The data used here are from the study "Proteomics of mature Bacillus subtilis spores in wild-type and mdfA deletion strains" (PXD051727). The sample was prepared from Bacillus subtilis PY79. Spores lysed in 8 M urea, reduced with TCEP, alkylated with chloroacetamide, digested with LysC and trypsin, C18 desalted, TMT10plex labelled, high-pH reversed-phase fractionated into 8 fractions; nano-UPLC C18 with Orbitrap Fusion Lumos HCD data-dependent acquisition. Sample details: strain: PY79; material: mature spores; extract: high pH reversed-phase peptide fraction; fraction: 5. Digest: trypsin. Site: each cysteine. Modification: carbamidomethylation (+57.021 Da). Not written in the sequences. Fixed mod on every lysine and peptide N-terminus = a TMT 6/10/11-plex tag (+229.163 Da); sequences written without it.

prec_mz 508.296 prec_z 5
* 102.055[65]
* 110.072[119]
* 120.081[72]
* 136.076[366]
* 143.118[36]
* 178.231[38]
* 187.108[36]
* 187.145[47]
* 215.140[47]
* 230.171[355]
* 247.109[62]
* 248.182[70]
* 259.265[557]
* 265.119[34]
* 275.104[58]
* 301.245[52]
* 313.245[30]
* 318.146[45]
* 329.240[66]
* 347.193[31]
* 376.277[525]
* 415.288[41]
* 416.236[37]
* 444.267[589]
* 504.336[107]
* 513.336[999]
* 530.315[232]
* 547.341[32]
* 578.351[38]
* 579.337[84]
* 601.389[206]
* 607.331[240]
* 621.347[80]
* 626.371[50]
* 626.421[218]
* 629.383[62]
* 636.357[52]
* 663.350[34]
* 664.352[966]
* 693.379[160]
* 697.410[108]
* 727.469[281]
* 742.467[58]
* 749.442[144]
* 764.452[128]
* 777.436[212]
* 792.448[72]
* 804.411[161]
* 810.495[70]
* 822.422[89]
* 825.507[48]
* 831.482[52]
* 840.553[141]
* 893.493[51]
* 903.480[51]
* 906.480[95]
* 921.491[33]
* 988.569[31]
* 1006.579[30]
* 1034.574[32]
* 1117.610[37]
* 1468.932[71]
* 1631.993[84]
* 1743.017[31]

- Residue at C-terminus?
  The residue is lysine (K).

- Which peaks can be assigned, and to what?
  y2 (513.336), b4 (664.352), b2 (444.267), y1 (376.277), imm(Y) (136.076), cleaved tag (230.171), y4 (727.469), b3 (607.331), int GKD (530.315), y3 (626.421), b5 (777.436), int YGKD (693.379), a5 (749.442), y5 (840.553), imm(H) (110.072), b6 (906.480), y10 (1631.993), a3 (579.337), y9 (1468.932), b1 (329.240), imm(E) (102.055), int GKDV (629.383), a1 (301.245), a4 (636.357), int LT (215.140), int LT-CO (187.145), int GK (415.288), int YGK (578.351), y11-H2O (1743.017)

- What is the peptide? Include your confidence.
  VDYGLEYGKDVLTIHK - 99%

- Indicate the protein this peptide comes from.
  Adenine phosphoribosyltransferase (apt, O34443), residues 90 to 105.